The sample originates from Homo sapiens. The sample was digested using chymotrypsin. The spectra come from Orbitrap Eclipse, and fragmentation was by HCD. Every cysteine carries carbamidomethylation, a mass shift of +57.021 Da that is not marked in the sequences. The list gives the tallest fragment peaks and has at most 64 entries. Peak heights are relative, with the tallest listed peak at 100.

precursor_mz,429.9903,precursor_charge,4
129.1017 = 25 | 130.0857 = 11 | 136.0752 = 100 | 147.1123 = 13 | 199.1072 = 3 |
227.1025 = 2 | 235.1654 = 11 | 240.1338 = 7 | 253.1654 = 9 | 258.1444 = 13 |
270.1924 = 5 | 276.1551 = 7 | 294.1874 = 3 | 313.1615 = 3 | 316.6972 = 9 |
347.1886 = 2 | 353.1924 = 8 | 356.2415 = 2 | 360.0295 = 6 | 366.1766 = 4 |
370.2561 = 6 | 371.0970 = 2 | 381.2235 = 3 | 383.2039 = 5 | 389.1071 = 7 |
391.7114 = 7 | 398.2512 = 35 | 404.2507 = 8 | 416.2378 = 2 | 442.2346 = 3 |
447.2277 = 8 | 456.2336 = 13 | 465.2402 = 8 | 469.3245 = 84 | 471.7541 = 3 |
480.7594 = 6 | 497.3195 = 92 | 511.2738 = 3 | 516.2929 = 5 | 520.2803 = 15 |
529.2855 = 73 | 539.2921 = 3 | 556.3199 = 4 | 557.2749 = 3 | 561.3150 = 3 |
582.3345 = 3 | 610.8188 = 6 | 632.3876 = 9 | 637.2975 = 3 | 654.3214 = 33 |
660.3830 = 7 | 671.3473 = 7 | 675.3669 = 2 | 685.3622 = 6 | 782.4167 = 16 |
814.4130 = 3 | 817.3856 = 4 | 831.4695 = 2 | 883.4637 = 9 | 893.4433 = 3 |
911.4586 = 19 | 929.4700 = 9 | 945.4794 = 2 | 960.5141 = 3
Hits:
1) LRAGVYPERVGDKEK | secure, 99%
Calculated mass: 1715.9319 Da | Intensity explained: 75% | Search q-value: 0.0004 | Protein: Dynamin-1 (DNM1, Q05193) | Protein positions: 621-635 | Precursor neutral mass: 1715.932 Da | Cleavage: one end was not made by the enzyme | Order taken from the database: L1-R2, A3-G4, G11-D12
Fragment ions:
y1-H2O+ 129.1017
y1-NH3+ 130.0857
imm Y 136.0752
y1+ 147.1123
int PE-CO 199.1072
int PE 227.1025
b2-NH3+ 253.1654
y2-H2O+ 258.1444
b2+ 270.1924
y2+ 276.1551
y9+++ 353.1924
a4+ 370.2561
b10+++ 381.2235
int PER 383.2039
b4+ 398.2512
y3+ 404.2507
y7++ 416.2378
a5+ 469.3245
y8-H2O++ 471.7541
y8++ 480.7594
b5+ 497.3195
y9-H2O++ 520.2803
y9++ 529.2855
int PERVG 539.2921
y10++ 610.8188
a6+ 632.3876
int PERVGD 654.3214
b6+ 660.3830
y6+ 675.3669
y7+ 831.4695
y8+ 960.5141